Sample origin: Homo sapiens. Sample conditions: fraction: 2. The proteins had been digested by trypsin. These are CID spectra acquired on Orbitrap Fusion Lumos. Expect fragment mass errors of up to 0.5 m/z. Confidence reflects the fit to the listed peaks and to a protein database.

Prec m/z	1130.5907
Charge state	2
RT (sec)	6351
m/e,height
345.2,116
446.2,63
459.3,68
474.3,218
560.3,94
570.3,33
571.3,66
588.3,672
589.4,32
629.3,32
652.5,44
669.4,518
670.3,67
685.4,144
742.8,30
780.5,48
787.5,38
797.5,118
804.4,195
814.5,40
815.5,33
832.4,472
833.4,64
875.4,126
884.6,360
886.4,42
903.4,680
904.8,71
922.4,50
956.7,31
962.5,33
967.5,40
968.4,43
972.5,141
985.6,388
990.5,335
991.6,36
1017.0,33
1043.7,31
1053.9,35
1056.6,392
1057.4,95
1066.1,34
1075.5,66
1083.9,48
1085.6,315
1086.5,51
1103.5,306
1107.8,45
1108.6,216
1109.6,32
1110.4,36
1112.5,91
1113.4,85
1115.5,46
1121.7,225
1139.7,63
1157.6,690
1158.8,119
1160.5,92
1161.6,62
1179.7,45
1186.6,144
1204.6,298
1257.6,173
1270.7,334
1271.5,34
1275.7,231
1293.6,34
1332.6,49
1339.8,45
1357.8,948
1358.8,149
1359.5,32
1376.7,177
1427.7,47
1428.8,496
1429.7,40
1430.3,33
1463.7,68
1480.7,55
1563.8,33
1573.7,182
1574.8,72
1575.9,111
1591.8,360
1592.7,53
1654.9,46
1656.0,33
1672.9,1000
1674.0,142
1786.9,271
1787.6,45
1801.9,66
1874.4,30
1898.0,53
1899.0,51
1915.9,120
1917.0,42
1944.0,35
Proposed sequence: (+229.16)-DENPFASLTATSQPIAAAAR [99%]
Modified residues: a TMT 6/10/11-plex tag on the N-terminus
Elemental formula: C95[13C]4H159N26[15N]O33
Calculated mass: 2259.1698 Da
Backbone bonds with an ion: 15 of 19
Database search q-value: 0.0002
Protein's organism: Homo sapiens
Observed mass: 2259.167 Da
Residues whose order the peaks leave open: P14-I15, A18-R20
Fragment assignments:
ion	m/z
b1	345.2
a2	446.2
y5	459.3
b2	474.3
a3	560.3
b3-NH3	571.3
b3	588.3
b3 iso1	589.4
y7-NH3	652.5
y7	669.4
y7 iso1	670.3
b4	685.4
y8-NH3	780.5
y8	797.5
a5	804.4
b5-H2O	814.5
b5	832.4
b5 iso1	833.4
a6	875.4
y9	884.6
b6-NH3	886.4
b6	903.4
a7	962.5
y10-H2O	967.5
b7-H2O	972.5
y10	985.6
b7	990.5
b7 iso1	991.6
y11	1056.6
y11 iso1	1057.4
a8	1075.5
b8-H2O	1085.6
b8	1103.5
precursor-H2O++	1121.7
y12-H2O	1139.7
y12	1157.6
y12 iso1	1158.8
b9-H2O	1186.6
b9	1204.6
b10-H2O	1257.6
y13	1270.7
y13 iso1	1271.5
b10	1275.7
y14-H2O	1339.8
y14	1357.8
y14 iso1	1358.8
b11	1376.7
y15	1428.8
y15 iso1	1429.7
b12	1463.7
a13	1563.8
b13-H2O	1573.7
y16	1575.9
b13	1591.8
b13 iso1	1592.7
y17-H2O	1654.9
y17-H2O iso1	1656.0
y17	1672.9
y17 iso1	1674.0
y18	1786.9
b15	1801.9
y19-H2O	1898.0
y19	1915.9
y19 iso1	1917.0
b17	1944.0